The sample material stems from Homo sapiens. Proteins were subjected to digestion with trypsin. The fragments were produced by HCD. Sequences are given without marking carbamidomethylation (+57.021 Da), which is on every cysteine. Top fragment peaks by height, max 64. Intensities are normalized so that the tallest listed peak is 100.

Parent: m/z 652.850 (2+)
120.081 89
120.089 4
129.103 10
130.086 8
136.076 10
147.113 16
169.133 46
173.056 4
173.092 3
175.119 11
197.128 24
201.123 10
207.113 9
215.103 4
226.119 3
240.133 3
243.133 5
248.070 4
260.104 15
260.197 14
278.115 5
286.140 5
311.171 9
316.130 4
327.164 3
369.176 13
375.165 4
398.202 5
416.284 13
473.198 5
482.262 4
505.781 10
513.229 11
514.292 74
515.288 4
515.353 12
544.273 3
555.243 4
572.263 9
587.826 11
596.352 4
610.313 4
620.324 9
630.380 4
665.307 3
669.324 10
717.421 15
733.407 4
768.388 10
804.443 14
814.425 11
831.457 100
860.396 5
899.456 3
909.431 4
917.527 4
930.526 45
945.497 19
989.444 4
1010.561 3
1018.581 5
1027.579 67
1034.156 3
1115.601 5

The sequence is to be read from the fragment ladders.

Precursor (2+) at m/z 652.850: neutral mass 1303.685 Da.

We read the y series from the C-terminus, starting from water plus a proton (19.018):
y1 147.113: +128.095 = K
y2 260.197: +113.084 = L/I
y? 416.284: +156.087 = perhaps R, or G + V (order unknown)
y? 515.353: +99.069 = V
y? 630.380: +115.027 = D
y? 717.421: +87.041 = S
y? 831.457: +114.036 = N
y? 930.526: +99.069 = V
y? 1027.579: +97.053 = P
Intact peptide (MH+) less the final y ion: 277.11 = perhaps N + Y (order unknown)

b ladder as read from the N-terminus, with a proton (1.007) as the base:
b2 278.115: +277.108 = perhaps N + Y (order unknown)
b3 375.165: +97.050 = P

That gives [gap 277.108]PVNSDV[gap 156.087]LK; these steps do not settle the rest. L stands for leucine or isoleucine, which have the same mass.

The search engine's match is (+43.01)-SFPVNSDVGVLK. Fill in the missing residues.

277.108 = (+43.01)-SF (calculated 277.106)
156.087 = GV (calculated 156.090)
Total: 1303.677 Da calculated, 1303.685 Da from the precursor.

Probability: 0.99
Peaks accounted for: 147.113: y1 +K, 260.197: y2 +L, 416.284: y4 +GV, 515.353: y5 +V, 630.380: y6 +D, 717.421: y7 +S, 831.457: y8 +N, 930.526: y9 +V, 1027.579: y10 +P, 514.292: y10²⁺, 587.826: y11²⁺ +F, 278.115: b2 +(+43.01)-SF, 375.165: b3 +P, 129.103: y1-H2O, 130.086: y1-NH3, 814.425: y8-NH3, 1010.561: y10-NH3, 505.781: y10-NH3²⁺, 260.104: b2-H2O, 169.133: internal-PV-CO, 197.128: internal-PV, 215.103: internal-DV, 311.171: internal-PVN, 398.202: internal-PVNS, 513.229: internal-PVNSD, 120.081: Imm-F